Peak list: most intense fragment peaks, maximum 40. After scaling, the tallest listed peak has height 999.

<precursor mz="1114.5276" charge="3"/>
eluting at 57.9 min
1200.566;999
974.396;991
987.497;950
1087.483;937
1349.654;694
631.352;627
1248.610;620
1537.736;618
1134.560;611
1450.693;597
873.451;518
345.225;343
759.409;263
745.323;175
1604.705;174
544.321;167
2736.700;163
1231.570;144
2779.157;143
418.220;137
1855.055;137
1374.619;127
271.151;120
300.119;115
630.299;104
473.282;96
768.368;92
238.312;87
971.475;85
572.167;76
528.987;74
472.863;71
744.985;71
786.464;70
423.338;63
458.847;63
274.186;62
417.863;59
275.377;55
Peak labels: y2+ (274.186); y3+ (345.225); y4+ (473.282); y5+ (544.321); y6+ (631.352); y7+ (759.409); y8+ (873.451); y9+ (987.497); y10+ (1134.560); y11+ (1248.610); y12+ (1349.654); y13+ (1450.693); y14+ (1537.736); b2+ (271.151); b3+ (418.220); b5+ (630.299); b6+ (745.323); b8+ (974.396); b9+ (1087.483); b10+ (1200.566); b12+ (1374.619); b14+ (1604.705); y11-NH3+ (1231.570)
Candidates:
* NRFPDDNDIISSTESLSTTNFNNQSAQAVR, 0.99
Mods: none
Elemental formula: C138H217N43O54
Calculated monoisotopic mass: 3340.5556 Da
Precursor error: +1.6 ppm
Explained intensity: 88%
Cleavages seen: 22 of 29
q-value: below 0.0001
From protein: C2 domain-containing protein (A0A5K4F3F5)
Position in protein: 616-645
Protein's organism: Schistosoma mansoni
Stretches of unproven order: N1-R2, P4-D5, N7-D8, T13-E14, S15-L16, V29-R30

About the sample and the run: The origin of the sample is Schistosoma mansoni. The study maps the proteins of the esophagus and gut of adult Schistosoma mansoni to find vaccine candidates targeted by protective immunity. Dissected esophageal fragments and male heads were compared by shotgun proteomics with the posterior third of the male body, used as a reference proteome for relative quantification. Sample conditions: material: esophageal fragment; time: adult, 45 days after mouse infection. Enzymatic digestion was performed using trypsin.